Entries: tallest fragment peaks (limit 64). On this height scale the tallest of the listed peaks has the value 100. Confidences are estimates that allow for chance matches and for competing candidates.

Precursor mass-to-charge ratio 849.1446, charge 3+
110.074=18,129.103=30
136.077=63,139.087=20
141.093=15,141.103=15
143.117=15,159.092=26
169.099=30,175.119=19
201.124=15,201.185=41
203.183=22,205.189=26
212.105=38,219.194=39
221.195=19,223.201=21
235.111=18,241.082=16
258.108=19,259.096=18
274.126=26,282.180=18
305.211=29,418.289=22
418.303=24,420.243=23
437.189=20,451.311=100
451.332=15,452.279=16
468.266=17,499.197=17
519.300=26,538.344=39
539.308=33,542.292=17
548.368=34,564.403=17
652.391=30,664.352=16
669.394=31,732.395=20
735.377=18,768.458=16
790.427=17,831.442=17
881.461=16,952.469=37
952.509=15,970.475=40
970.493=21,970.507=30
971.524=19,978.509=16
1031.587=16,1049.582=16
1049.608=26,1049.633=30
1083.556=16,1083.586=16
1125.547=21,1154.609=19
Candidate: [iTRAQ8plex]-YAIC[Carbamidomethyl]SALAASALPALVMSK[iTRAQ8plex], secure
Modified residues: an iTRAQ 8-plex tag on the N-terminus, carbamidomethylation on C4 and an iTRAQ 8-plex tag on K19; Calculated monoisotopic mass: 2544.4269 Da; Error: -5.9 ppm; Intensity explained: 33%; Backbone bonds with an ion: 11 of 18; Taxon: Felis catus
Peak labels:
451.311  y1
136.077  immonium Y
538.344  y2
952.469  b6-H2O
539.308  b2
669.394  y3
652.391  b3
1049.633  y7
305.211  tag ion
970.493  b6
1154.609  b8
282.180  ALP internal
468.266  b1
1083.586  b7
881.461  b5-H2O
768.458  y4

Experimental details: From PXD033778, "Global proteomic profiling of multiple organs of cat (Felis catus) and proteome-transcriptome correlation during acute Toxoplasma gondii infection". Material from Felis catus was analysed. Sample conditions: time: 7 days post-infection. The proteins underwent trypsin digestion. Spectra were acquired on TripleTOF 5600.